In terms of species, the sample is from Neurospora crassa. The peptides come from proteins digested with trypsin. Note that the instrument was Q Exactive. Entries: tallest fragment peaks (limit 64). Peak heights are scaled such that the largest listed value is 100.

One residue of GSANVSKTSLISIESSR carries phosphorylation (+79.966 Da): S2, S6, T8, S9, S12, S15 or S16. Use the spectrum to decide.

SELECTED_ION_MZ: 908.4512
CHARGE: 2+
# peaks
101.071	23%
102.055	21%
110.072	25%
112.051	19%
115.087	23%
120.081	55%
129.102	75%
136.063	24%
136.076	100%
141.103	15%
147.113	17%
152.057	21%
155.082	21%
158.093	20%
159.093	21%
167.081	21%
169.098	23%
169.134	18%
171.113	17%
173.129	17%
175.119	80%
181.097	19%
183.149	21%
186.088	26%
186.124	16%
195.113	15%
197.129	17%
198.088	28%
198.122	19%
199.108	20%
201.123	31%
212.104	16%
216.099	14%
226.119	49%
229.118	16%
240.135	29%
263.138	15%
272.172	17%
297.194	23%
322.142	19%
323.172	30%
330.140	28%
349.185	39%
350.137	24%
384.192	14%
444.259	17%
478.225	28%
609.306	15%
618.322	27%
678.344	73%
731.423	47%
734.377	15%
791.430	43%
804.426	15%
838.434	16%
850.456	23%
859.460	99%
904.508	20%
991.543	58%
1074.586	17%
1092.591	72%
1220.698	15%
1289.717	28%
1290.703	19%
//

The assignment to S6 agrees with y10 at 1092.591 and y11 at 1220.698, while the assignment to T8 does not. The fragment evidence, y9 at 991.543, y10 at 1092.591 and y11 at 1220.698, agrees with S6 but not with S9. S6 fits b3 at 216.099 and b4 at 330.140; the alternative, S2, fails to. The modified site is S6, giving GSANVS[Phospho]KTSLISIESSR.

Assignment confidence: high
What each peak is: 175.119: y1; 349.185: y3; 478.225: y4; 678.344: y6; 791.430: y7; 904.508: y8; 991.543: y9; 1092.591: y10; 1220.698: y11; 216.099: b3; 330.140: b4; 158.093: y1-NH3; 1074.586: y10-H2O; 1289.717: y12-H3PO4; 198.088: b3-H2O; 859.460: prec-H3PO4^2; 102.055: E immonium